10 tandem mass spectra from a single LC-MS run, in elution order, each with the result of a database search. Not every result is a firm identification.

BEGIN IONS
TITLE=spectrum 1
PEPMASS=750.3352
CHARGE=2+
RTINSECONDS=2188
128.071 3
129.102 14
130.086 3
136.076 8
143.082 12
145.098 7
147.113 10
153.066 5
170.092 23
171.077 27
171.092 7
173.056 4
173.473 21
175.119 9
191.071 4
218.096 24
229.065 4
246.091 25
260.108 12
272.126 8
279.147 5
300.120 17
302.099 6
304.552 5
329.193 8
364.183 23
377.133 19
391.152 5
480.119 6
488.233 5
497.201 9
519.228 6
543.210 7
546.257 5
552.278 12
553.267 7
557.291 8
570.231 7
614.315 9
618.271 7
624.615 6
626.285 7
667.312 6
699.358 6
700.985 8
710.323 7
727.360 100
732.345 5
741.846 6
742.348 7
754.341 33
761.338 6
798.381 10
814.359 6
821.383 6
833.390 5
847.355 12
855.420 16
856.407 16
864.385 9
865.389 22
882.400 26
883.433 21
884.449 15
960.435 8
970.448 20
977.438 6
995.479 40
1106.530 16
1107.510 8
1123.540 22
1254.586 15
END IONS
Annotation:
129.102  y1-H2O
130.086  y1-NH3
136.076  immonium Y
147.113  y1
218.096  a2
229.065  b2-NH3
246.091  b2
377.133  b3
552.278  y4
553.267  y9-H2O²⁺
618.271  b5
667.312  y5
754.341  y6
864.385  y7-H2O
882.400  y7
995.479  y8
1106.530  y9-NH3
1123.540  y9
1254.586  y10
Candidate peptides:
1. NMMQLQSDNQYK [confident, 99%]

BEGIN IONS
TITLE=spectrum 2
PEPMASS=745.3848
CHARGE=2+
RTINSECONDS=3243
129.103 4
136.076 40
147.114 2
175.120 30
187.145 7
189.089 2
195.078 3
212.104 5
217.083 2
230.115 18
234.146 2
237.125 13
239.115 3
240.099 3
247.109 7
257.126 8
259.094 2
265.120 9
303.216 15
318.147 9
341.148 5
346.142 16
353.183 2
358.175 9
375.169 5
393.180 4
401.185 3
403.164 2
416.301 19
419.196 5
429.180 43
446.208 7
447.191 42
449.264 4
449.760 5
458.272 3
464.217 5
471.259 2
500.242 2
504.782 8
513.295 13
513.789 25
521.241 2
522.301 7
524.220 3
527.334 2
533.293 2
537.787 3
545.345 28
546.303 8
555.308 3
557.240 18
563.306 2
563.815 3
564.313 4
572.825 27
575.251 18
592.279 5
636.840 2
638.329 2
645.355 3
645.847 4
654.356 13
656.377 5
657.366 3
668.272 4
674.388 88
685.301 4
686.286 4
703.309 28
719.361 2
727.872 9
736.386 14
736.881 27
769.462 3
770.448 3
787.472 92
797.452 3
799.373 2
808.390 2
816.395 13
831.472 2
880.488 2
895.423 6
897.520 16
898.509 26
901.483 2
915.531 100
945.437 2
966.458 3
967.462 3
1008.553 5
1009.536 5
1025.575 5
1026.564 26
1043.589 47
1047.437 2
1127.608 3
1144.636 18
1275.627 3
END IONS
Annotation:
136.076  immonium Y
175.120  y1
212.104  internal TQ-H2O
230.115  internal TQ
237.125  internal YT-CO
247.109  internal YT-H2O
257.126  internal QQ
259.094  internal EE
265.120  internal YT
303.216  y2
318.147  a3
346.142  b3
358.175  internal TQQ
375.169  internal YTQ-H2O
393.180  internal YTQ
416.301  y3
419.196  a4
429.180  b4-H2O
447.191  b4
449.264  y7-H2O²⁺
449.760  y7-NH3²⁺
458.272  y7²⁺
464.217  internal AYTQ
471.259  internal TQQI
500.242  internal QIEE
513.295  y8-H2O²⁺
513.789  y8-NH3²⁺
521.241  internal YTQQ
522.301  y8²⁺
527.334  y4-H2O
545.345  y4
557.240  b5-H2O
563.815  y9-H2O²⁺
564.313  y9-NH3²⁺
572.825  y9²⁺
575.251  b5
645.355  y10-H2O²⁺
645.847  y10-NH3²⁺
654.356  y10²⁺
656.377  y5-H2O
657.366  y5-NH3
674.388  y5
685.301  b6-H2O
686.286  b6-NH3
703.309  b6
736.386  precursor-H2O²⁺
736.881  precursor-NH3²⁺
769.462  y6-H2O
770.448  y6-NH3
787.472  y6
799.373  b7-NH3
816.395  b7
897.520  y7-H2O
898.509  y7-NH3
915.531  y7
945.437  b8
1025.575  y8-H2O
1026.564  y8-NH3
1043.589  y8
1127.608  y9-NH3
1144.636  y9
Candidate peptides:
1. [Gln->pyro-Glu]-QAYTQQIEELKR [confident, 99%]

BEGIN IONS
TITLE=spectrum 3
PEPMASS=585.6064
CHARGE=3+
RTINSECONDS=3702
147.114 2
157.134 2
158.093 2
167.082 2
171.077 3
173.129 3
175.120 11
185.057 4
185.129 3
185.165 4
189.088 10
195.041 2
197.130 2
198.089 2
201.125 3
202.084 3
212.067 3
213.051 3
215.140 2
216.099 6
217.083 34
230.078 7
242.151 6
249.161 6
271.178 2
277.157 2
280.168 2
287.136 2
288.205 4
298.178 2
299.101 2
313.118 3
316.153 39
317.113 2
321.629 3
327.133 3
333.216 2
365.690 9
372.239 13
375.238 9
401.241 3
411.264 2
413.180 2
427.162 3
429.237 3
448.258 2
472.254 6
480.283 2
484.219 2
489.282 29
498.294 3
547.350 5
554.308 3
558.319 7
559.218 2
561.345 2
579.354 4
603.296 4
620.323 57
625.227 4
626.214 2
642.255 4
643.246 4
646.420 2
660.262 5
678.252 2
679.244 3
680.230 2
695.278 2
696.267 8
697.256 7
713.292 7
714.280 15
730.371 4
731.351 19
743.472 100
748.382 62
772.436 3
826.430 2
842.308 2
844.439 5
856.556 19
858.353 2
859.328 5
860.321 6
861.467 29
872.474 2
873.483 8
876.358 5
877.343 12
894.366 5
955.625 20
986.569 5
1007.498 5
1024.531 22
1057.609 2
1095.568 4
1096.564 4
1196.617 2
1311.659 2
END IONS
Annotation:
158.093  y1-NH3
173.129  internal SL-CO
175.120  y1
198.089  internal SQ-H2O
201.125  internal SL
202.084  a2
212.067  b2-H2O
213.051  b2-NH3
216.099  internal SQ
230.078  b2
242.151  internal LQ
249.161  internal YL-CO
271.178  y2-NH3
277.157  internal YL
287.136  internal NTA
288.205  y2
299.101  b3-H2O
317.113  b3
365.690  y6-H2O²⁺
375.238  y3
427.162  b4-H2O
472.254  y4-NH3
489.282  y4
559.218  b5
603.296  y5-NH3
620.323  y5
642.255  b6-H2O
660.262  b6
713.292  b7-H2O
714.280  b7-NH3
730.371  y6-H2O
731.351  y6-NH3
748.382  y6
844.439  y7-NH3
861.467  y7
876.358  b8-H2O
877.343  b8-NH3
894.366  b8
1007.498  y8-NH3
1024.531  y8
1095.568  y9
1096.564  y9+i
1196.617  y10
Candidate peptides:
1. DNSQNTAYLQMNSLR [confident, 99%]
Likely also present: SEVIPVTISVK/2 at m/z 586.35, with y1 147.114, b2 217.083, b3 316.153, y3 333.216, b4 429.237, y5 547.350, y6 646.420, y7 743.472, y8 856.556, y9 955.625

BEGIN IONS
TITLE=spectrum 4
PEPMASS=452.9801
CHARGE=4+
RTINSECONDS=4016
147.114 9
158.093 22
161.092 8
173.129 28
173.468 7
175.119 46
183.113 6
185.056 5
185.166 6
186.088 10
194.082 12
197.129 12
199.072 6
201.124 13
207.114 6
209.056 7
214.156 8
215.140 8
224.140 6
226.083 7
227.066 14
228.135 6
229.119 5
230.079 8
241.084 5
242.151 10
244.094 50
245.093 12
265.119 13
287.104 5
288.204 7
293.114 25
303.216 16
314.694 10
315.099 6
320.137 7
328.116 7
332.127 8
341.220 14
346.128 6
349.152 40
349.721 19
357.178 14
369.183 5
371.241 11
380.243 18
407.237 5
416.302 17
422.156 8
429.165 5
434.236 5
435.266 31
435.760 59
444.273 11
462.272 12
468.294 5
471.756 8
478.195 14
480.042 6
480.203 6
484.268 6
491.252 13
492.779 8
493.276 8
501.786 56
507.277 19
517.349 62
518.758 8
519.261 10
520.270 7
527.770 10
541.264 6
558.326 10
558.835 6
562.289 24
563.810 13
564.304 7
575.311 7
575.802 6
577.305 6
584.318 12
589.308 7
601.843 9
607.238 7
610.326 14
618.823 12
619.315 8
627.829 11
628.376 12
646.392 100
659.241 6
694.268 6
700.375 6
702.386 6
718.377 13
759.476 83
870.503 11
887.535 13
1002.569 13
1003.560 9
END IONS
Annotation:
158.093  a2
173.129  internal SL-CO
175.119  y1
183.113  internal SL-H2O
186.088  b2
197.129  internal TL-H2O
201.124  internal SL
214.156  internal QL-CO
215.140  internal TL
229.119  internal LD
242.151  internal QL
244.094  internal DQ
265.119  internal YE-CO
293.114  internal YE
303.216  y2
314.694  y5-H2O²⁺
328.116  internal EES-H2O
332.127  b3-NH3
346.128  internal EES
349.152  b3
357.178  internal LDQ
371.241  y6-H2O²⁺
380.243  y6²⁺
416.302  y3
422.156  internal YEE
435.266  y7-H2O²⁺
435.760  y7-NH3²⁺
444.273  y7²⁺
478.195  b4
492.779  y8-H2O²⁺
493.276  y8-NH3²⁺
501.786  y8²⁺
517.349  y4
558.326  y9²⁺
601.843  y10²⁺
607.238  b5
628.376  y5-H2O
646.392  y5
694.268  b6
759.476  y6
870.503  y7-NH3
887.535  y7
1002.569  y8
Candidate peptides:
1. NAYEESLDQLETLKR [confident, 99%]

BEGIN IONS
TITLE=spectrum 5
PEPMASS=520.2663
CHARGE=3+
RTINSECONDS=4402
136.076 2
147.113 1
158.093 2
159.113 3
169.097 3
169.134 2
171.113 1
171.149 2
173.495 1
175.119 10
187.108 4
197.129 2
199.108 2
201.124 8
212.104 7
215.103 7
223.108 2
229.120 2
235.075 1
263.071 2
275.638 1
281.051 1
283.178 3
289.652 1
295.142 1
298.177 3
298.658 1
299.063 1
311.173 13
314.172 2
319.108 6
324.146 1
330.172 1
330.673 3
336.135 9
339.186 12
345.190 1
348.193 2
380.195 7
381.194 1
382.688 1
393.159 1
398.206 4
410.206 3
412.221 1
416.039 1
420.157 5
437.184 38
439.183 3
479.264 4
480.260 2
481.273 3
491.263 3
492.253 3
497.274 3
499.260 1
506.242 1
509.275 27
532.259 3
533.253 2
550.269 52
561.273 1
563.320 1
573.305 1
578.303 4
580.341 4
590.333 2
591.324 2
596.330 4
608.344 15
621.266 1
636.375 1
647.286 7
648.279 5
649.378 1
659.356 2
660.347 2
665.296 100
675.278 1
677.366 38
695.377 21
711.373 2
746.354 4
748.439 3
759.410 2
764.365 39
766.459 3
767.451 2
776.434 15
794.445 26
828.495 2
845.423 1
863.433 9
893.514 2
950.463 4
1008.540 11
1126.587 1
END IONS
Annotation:
158.093  y1-NH3
159.113  internal VS-CO
169.097  internal VS-H2O
169.134  a2
171.113  internal PT-CO
175.119  y1
187.108  internal VS
197.129  b2
199.108  internal PT
201.124  internal DL-CO
212.104  internal PN
215.103  internal VD
229.120  internal DL
235.075  internal TC[Carboxymethyl]-CO
263.071  internal TC[Carboxymethyl]
275.638  y4²⁺
298.177  b3
311.173  internal PNV
314.172  internal VVD
319.108  y2-NH3
324.146  y5-H2O²⁺
336.135  y2
382.688  y6²⁺
398.206  internal PNVS
410.206  internal PTPN
412.221  internal TPNV
420.157  y3-NH3
437.184  y3
491.263  b5-H2O
492.253  b5-NH3
497.274  internal PNVSV
509.275  b5
532.259  y4-H2O
550.269  y4
590.333  b6-H2O
608.344  b6
647.286  y5-H2O
665.296  y5
677.366  b7-H2O
695.377  b7
746.354  y6-H2O
764.365  y6
776.434  b8-H2O
794.445  b8
845.423  y7-H2O
863.433  y7
893.514  b9
950.463  y8
1008.540  b10
Candidate peptides:
1. VPTPNVSVVDLTC[Carboxymethyl]R via the M+1 peak [probable, 90%]

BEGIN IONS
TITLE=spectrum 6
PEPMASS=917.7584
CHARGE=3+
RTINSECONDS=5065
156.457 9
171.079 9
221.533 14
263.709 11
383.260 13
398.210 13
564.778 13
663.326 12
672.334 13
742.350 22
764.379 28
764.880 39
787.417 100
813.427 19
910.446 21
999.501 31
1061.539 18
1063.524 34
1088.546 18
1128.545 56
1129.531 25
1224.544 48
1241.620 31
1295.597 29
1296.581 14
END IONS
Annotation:
564.778  b10²⁺
663.326  b12-NH3²⁺
742.350  b6
764.379  b14²⁺
764.880  b14²⁺+i
787.417  y7
910.446  b8-H2O
999.501  b9
1063.524  y9
1128.545  b10
1224.544  y10
1241.620  b11
1295.597  y11
Candidate peptides:
1. AYHEQLSVAEITNAC[Carboxymethyl]FEPANQMVK [probable, 90%]

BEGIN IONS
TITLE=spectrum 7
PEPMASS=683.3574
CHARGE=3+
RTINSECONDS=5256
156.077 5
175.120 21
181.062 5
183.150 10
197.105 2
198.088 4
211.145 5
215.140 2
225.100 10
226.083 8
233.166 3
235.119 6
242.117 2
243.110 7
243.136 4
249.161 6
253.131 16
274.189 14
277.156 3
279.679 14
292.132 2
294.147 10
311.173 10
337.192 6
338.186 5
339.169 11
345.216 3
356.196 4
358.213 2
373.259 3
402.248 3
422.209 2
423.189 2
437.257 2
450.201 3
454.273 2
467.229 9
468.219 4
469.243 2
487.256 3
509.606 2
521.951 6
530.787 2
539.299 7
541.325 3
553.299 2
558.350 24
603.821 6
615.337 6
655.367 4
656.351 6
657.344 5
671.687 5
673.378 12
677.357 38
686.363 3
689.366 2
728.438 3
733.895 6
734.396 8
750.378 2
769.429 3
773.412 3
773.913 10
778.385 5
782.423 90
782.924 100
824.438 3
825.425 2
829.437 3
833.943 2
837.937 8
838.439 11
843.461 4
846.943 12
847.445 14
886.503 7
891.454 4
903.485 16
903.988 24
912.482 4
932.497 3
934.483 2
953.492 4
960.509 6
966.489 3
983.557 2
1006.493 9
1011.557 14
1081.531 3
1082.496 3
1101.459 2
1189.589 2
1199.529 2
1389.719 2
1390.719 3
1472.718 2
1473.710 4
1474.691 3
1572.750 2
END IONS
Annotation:
175.120  y1
183.150  internal PL-CO
211.145  internal PL
215.140  internal LE-CO
225.100  b2-H2O
226.083  b2-NH3
243.110  b2
243.136  internal LE
249.161  internal YI-CO
277.156  internal YI
292.132  internal QY
337.192  y5²⁺
338.186  b3-H2O
339.169  b3-NH3
356.196  b3
358.213  internal PLF
467.229  b4-H2O
487.256  internal EPLF
530.787  y8-NH3²⁺
539.299  y8²⁺
541.325  y4-H2O
603.821  y9²⁺
655.367  y5-H2O
656.351  y5-NH3
673.378  y5
677.357  y10²⁺
733.895  y11²⁺
734.396  y11²⁺+i
769.429  y6-NH3
773.412  y12-H2O²⁺
773.913  y12-NH3²⁺
778.385  internal PLFEQY
782.423  y12²⁺
782.924  y12²⁺+i
824.438  b7-H2O
825.425  b7-NH3
837.937  y13-H2O²⁺
838.439  y13-NH3²⁺
846.943  y13²⁺
847.445  y13²⁺+i
903.485  y14²⁺
903.988  y14²⁺+i
932.497  y7-NH3
960.509  y15²⁺
1081.531  b9-H2O
1472.718  b12-NH3
1473.710  b12-NH3+i
Candidate peptides:
1. QNLEPLFEQYINDLRR [possible, 50%]
2. QNLEPLFEQYIDNLRR [possible, 45%]
The peaks leave doubt about the order of one residue pair.

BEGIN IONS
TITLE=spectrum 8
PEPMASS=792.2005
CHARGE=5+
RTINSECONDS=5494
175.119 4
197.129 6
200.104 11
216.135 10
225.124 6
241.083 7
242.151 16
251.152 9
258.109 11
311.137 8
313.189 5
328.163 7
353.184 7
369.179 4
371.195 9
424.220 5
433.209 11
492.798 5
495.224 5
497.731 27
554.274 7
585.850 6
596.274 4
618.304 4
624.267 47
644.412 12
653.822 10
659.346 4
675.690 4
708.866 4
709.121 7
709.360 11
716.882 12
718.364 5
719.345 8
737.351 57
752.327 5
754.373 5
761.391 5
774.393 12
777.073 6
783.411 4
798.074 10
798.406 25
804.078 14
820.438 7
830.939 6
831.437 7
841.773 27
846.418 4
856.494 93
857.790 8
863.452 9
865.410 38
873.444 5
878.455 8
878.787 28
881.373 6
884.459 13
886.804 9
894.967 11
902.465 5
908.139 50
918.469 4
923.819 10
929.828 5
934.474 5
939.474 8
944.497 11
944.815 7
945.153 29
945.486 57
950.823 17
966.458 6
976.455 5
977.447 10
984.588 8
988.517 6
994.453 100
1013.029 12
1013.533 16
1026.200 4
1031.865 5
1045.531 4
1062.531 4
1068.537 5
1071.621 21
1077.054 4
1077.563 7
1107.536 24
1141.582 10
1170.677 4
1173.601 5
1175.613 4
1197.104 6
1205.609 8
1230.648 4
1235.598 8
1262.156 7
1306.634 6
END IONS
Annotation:
175.119  y1
200.104  internal QA
216.135  internal SK
242.151  internal IQ
251.152  b2
258.109  internal QE
313.189  internal LQA
328.163  internal QAQ
353.184  internal EIQ-H2O
369.179  b6²⁺
371.195  internal EIQ
433.209  b7²⁺
492.798  y9²⁺
495.224  b4
497.731  b8²⁺
554.274  b9²⁺
585.850  y11²⁺
596.274  a5
618.304  b10²⁺
624.267  b5
644.412  y6
653.822  b11²⁺
675.690  y18³⁺
709.360  a6
716.882  y13²⁺
719.345  b6-H2O
737.351  b6
761.391  y20³⁺
774.393  b13²⁺
804.078  b20³⁺
830.939  y15²⁺
831.437  y15²⁺+i
841.773  y22³⁺
856.494  y8
865.410  b7
884.459  y23³⁺
894.967  y16²⁺
908.139  y24³⁺
944.497  y17²⁺
950.823  y25³⁺
966.458  a8
984.588  y9
988.517  y26³⁺
994.453  b8
1013.029  y18²⁺
1013.533  y18²⁺+i
1071.621  y10
1077.054  y19²⁺
1077.563  y19²⁺+i
1107.536  b9
1141.582  y20²⁺
1197.104  b20-NH3²⁺
1205.609  b20²⁺
1235.598  b10
1262.156  y22²⁺
1306.634  b11
Candidate peptides:
1. LHDEEIQELQAQIQEQHVQIDM[Oxidation]DVSKPDLTAALR [confident, 99%]

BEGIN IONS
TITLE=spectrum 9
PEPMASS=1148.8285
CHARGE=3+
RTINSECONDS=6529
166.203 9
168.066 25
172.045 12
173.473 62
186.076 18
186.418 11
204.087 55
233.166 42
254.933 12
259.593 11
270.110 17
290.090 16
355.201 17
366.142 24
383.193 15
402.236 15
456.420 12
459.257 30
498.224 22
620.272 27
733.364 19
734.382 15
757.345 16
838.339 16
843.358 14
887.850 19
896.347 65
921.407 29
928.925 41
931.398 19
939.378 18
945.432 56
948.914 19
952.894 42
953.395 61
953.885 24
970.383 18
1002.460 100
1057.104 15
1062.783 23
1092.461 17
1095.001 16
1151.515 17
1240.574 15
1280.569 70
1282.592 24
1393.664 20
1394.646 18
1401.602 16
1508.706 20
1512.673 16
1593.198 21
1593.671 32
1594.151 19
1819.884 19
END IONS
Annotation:
233.166  a2
270.110  internal PDG
383.193  internal PDGL
402.236  y4
459.257  y5
498.224  internal PDGLD
620.272  y6
733.364  y7
945.432  y9
1002.460  y10
1280.569  y12
1393.664  y13
Candidate peptides:
1. LFPDGLDQTDM[Oxidation]HGDSEYNIMFGPDIC[Carboxymethyl]GPGTK [probable, 90%]
Organism: Sus scrofa

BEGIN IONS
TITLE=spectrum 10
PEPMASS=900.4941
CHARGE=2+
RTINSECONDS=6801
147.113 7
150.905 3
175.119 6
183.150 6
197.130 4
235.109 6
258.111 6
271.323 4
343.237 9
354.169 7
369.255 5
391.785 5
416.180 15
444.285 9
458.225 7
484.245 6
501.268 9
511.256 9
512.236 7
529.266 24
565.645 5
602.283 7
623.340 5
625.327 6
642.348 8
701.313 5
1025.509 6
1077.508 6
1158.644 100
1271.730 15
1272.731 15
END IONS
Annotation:
147.113  y1
197.130  internal PV
258.111  internal QE
343.237  y3
416.180  b4
444.285  y4
458.225  internal SQEL
501.268  a5
511.256  b5-H2O
512.236  b5-NH3
529.266  b5
602.283  internal PIEDF
625.327  b6-NH3
642.348  b6
1158.644  y10
1271.730  y11
1272.731  y11+i
Candidate peptides:
1. ASQELIPIEDFITPVK [probable, 90%]
Organism: Sus scrofa

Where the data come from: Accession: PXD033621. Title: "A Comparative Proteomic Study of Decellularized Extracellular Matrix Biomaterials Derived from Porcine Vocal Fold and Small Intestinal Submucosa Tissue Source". The origin of the sample is Sus scrofa. The protease here was trypsin. Instrument used: Orbitrap Fusion.